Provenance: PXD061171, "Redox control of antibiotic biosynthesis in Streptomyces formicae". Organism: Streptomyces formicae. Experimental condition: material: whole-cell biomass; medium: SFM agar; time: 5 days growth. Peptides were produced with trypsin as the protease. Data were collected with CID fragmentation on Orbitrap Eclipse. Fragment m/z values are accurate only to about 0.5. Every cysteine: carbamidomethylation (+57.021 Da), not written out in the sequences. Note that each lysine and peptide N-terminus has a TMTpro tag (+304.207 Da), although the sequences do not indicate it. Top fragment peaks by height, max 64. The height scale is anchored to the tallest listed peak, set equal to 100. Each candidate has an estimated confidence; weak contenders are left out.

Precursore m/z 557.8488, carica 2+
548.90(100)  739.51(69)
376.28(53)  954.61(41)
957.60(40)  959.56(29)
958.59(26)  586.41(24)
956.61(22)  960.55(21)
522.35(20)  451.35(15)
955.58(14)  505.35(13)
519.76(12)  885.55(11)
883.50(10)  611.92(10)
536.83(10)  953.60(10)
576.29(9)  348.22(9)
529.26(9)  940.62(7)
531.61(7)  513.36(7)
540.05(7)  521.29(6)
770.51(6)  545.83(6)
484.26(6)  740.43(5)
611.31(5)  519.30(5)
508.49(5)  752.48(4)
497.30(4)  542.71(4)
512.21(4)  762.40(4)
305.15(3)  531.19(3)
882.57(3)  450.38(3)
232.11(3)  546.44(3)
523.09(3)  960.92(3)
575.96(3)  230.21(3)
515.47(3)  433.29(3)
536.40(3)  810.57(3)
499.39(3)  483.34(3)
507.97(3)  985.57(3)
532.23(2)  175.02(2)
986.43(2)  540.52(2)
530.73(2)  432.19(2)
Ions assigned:
* 175.02 = y1
* 232.11 = y2
* 432.19 = y4
* 529.26 = y5
* 739.51 = y7
* 376.28 = b1
* 586.41 = b3
* 770.51 = b5
* 883.50 = b6
* 940.62 = b7
* 512.21 = y5-17
* 752.48 = b5-18
* 348.22 = a1
* 548.90 = prec-18^2
* 740.43 = y7 iso1
Possible identities:
- APLPSLGR - very strong, 98%
PTMs: only the fixed ones
Formula: C44[13C]7H88N12[15N]2O13
Theoretical neutral mass: 1113.6831 Da
Share of listed intensity explained: 42%
Bond coverage: 6 of 7
Source protein: Transcriptional regulator, MerR family (KY5_1112c, A0A291Q2Z2)
Measured neutral mass: 1113.683 Da
Order taken from the database: P2-L3